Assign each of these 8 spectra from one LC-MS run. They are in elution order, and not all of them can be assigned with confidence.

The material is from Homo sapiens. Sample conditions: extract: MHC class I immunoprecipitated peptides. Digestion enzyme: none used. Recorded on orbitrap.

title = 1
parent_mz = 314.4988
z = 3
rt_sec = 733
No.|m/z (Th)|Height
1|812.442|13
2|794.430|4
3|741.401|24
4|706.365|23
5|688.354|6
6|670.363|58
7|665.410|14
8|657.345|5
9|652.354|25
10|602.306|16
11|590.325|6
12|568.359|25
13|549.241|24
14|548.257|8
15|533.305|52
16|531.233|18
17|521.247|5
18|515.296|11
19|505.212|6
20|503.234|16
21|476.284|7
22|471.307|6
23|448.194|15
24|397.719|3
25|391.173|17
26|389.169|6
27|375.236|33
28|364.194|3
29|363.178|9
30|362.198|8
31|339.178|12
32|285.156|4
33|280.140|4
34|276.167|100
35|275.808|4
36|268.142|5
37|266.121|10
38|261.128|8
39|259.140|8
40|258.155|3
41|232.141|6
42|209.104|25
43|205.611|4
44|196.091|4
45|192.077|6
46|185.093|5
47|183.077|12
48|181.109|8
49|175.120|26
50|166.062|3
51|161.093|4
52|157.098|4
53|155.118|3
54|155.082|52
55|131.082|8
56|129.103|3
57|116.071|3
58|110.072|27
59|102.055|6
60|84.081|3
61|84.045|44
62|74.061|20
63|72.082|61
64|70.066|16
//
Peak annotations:
- immonium V, 72.082
- immonium T, 74.061
- immonium E-H2O, 84.045
- a1+, 102.055
- immonium H, 110.072
- y1+, 175.120
- internal-AH-CO, 181.109
- b2-H2O+, 183.077
- b4-H2O++, 196.091
- internal-AH, 209.104
- y2-H2O+, 258.155
- y2-NH3+, 259.140
- y2+, 276.167
- internal-AAH, 280.140
- y7-H2O++, 362.198
- y3+, 375.236
- b4-H2O+, 391.173
- y8-H2O++, 397.719
- b5-H2O+, 448.194
- y4+, 476.284
- y5-H2O+, 515.296
- y5+, 533.305
- b6-H2O+, 549.241
- y6-H2O+, 652.354
- y6+, 670.363
- y7+, 741.401
- y8-H2O+, 794.430
- y8+, 812.442
Ranking:
1. EAAHGTVTR - 99%
Share of listed intensity explained: 66%; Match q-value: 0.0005; Neutral mass: 940.475 Da

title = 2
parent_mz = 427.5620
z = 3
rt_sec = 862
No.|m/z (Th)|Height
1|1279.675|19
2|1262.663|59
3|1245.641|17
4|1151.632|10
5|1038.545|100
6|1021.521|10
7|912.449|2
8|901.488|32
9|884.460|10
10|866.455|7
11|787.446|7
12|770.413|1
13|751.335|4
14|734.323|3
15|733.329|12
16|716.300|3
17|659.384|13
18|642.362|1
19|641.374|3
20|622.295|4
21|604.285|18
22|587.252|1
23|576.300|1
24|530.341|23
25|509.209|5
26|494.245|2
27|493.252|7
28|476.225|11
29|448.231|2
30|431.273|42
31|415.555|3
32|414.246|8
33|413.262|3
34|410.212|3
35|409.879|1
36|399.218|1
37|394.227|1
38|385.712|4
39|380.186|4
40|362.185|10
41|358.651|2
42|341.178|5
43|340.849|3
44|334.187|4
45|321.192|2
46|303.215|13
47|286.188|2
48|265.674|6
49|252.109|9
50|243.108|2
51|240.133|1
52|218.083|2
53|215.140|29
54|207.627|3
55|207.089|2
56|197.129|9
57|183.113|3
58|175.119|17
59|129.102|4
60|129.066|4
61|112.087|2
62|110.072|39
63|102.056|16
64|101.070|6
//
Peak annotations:
- immonium Q, 101.070
- a1+, 102.056
- immonium H, 110.072
- immonium R-NH3, 112.087
- y1+, 175.119
- y3-NH3++, 207.627
- a2+, 215.140
- internal-NQ, 243.108
- internal-HN, 252.109
- y4++, 265.674
- y2-NH3+, 286.188
- y2+, 303.215
- y5-H2O++, 321.192
- b3-H2O+, 362.185
- y6-NH3++, 385.712
- y6++, 394.227
- y3-H2O+, 413.262
- y3-NH3+, 414.246
- y3+, 431.273
- b4-H2O+, 476.225
- internal-LHNQ, 493.252
- internal-HNQE, 509.209
- y4+, 530.341
- b5-H2O+, 604.285
- b5+, 622.295
- y5-H2O+, 641.374
- y5-NH3+, 642.362
- y5+, 659.384
- b6-H2O+, 733.329
- b6+, 751.335
- y6-NH3+, 770.413
- y6+, 787.446
- y7-NH3+, 884.460
- y7+, 901.488
- y8-NH3+, 1021.521
- y8+, 1038.545
- y9+, 1151.632
Ranking:
1. ELHNQEVQKR - 99%
Share of listed intensity explained: 74%; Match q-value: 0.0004; Neutral mass: 1279.664 Da

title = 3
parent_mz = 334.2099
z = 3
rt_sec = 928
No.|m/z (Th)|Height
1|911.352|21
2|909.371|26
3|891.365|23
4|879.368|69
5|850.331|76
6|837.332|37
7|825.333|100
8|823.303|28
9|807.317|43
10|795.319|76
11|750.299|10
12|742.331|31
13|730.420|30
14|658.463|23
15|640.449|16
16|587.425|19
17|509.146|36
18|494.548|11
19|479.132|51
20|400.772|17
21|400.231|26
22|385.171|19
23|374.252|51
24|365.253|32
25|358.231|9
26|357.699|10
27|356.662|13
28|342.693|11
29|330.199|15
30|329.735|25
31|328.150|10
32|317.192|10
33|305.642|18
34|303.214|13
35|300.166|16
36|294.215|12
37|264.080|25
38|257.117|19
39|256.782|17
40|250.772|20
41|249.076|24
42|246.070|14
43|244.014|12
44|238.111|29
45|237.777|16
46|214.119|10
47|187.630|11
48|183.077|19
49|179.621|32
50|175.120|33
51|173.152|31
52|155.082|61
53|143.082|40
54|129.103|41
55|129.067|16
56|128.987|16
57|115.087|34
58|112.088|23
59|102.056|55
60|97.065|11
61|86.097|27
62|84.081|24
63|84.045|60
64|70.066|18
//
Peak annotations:
- immonium E-H2O, 84.045
- immonium K-NH3, 84.081
- immonium L/I, 86.097
- a1+, 102.056
- y1-H2O+, 129.103
- b2-H2O+, 183.077
- y5++, 294.215
- y6++, 329.735
- y7++, 365.253
- y8++, 400.772
- y5+, 587.425
- y6+, 658.463
Ranking:
1. EAAAAALKKK - 90%
Share of listed intensity explained: 20%; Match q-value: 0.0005; Neutral mass: 999.608 Da

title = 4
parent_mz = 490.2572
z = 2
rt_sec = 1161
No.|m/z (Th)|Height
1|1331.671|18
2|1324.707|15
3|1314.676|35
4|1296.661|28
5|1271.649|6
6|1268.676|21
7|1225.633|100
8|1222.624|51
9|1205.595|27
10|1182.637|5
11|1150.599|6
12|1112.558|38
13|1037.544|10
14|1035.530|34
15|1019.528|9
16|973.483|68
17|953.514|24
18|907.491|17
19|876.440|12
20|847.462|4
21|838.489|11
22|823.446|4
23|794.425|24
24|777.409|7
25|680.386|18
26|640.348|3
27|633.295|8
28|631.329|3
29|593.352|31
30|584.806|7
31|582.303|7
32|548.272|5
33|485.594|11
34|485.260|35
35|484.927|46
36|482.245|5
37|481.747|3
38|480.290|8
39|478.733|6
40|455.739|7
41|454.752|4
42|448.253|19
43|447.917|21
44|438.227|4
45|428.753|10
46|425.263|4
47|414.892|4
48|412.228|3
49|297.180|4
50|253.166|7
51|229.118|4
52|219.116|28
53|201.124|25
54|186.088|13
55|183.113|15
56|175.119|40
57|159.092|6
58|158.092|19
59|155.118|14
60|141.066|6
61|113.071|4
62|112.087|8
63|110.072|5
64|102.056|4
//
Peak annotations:
- immonium H, 110.072
- immonium R-NH3, 112.087
- a2+, 158.092
- y1+, 175.119
- b2+, 186.088
- y5++, 297.180
- y3+, 425.263
- prec-NH3++, 481.747
- y5+, 593.352
- y6+, 680.386
- y7-NH3+, 777.409
- y7+, 794.425
- y8-H2O+, 847.462
Ranking:
1. NANSPAHLR - 99%
Share of listed intensity explained: 17%; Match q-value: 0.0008; Neutral mass: 978.500 Da

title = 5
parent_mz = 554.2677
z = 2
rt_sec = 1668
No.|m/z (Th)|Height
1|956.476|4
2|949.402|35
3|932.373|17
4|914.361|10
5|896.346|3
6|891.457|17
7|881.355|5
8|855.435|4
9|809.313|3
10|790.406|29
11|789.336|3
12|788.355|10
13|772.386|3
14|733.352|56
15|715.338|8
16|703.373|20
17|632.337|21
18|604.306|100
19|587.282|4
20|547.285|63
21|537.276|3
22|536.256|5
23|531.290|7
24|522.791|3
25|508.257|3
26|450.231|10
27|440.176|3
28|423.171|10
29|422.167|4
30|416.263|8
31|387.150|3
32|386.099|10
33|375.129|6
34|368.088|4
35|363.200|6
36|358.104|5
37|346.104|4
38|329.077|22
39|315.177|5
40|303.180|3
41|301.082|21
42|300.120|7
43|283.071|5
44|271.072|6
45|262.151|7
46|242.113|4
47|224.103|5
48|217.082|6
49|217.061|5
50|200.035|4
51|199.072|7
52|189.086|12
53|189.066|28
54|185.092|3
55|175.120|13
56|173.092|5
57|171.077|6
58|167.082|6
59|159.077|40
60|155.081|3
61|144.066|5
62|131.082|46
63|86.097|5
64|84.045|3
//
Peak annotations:
- immonium Q-NH3, 84.045
- immonium L/I, 86.097
- y1+, 175.120
- a2+, 189.086
- b2-H2O+, 199.072
- b2+, 217.082
- b3-H2O+, 300.120
- y2+, 303.180
- b4-H2O+, 387.150
- y3+, 416.263
- y4+, 531.290
- y5+, 632.337
- y6+, 703.373
- y7+, 790.406
- y8+, 891.457
Ranking:
1. DTTSATDIQR - 99%
Share of listed intensity explained: 20%; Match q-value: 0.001; Neutral mass: 1106.521 Da

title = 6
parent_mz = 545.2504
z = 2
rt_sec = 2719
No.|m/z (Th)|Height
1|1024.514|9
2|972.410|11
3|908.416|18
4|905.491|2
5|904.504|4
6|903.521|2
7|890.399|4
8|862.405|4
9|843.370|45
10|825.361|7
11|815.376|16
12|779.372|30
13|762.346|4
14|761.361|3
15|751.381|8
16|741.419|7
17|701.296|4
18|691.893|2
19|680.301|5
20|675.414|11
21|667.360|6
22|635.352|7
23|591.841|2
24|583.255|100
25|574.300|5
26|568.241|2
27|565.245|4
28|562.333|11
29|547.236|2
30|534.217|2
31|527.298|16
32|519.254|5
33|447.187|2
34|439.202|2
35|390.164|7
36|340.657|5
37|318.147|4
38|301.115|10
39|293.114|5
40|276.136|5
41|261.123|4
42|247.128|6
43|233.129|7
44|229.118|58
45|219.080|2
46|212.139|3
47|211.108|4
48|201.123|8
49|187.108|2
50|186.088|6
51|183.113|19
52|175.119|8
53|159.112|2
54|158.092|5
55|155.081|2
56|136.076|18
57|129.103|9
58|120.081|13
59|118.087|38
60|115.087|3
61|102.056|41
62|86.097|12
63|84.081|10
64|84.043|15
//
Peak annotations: no assignments
Ranking: not identified
Neutral mass: 1088.486 Da

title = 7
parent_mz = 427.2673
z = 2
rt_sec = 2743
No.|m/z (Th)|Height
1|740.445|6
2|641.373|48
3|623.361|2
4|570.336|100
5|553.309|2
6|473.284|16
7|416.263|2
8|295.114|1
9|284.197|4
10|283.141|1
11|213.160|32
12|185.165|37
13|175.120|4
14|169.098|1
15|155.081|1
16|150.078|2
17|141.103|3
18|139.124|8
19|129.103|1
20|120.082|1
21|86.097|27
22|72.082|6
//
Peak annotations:
- immonium V, 72.082
- immonium L/I, 86.097
- internal-AP-CO, 141.103
- internal-PG, 155.081
- internal-AP, 169.098
- y1+, 175.120
- a2+, 185.165
- b2+, 213.160
- internal-APGG, 283.141
- b3+, 284.197
- y4+, 416.263
- y5+, 473.284
- y6-NH3+, 553.309
- y6+, 570.336
- y7+, 641.373
- y8+, 740.445
Ranking:
1. IVAPGGALR - 99%
Share of listed intensity explained: 95%; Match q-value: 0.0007; Neutral mass: 852.520 Da

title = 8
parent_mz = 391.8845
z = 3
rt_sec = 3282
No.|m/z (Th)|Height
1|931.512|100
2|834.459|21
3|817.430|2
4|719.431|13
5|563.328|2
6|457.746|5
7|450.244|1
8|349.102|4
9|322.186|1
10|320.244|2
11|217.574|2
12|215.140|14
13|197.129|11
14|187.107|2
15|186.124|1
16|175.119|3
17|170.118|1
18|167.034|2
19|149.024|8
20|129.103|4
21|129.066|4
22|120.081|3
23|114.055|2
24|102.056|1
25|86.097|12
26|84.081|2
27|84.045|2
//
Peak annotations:
- immonium E-H2O, 84.045
- immonium L/I, 86.097
- a1+, 102.056
- immonium F, 120.081
- y1+, 175.119
- a2+, 215.140
- y2+, 322.186
- y3+, 450.244
- y7-NH3++, 457.746
- y4+, 563.328
- y5+, 719.431
- y6-NH3+, 817.430
- y6+, 834.459
- y7+, 931.512
Ranking:
1. EIPDRLQFR - 98%
Share of listed intensity explained: 80%; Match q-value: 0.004; Neutral mass: 1172.632 Da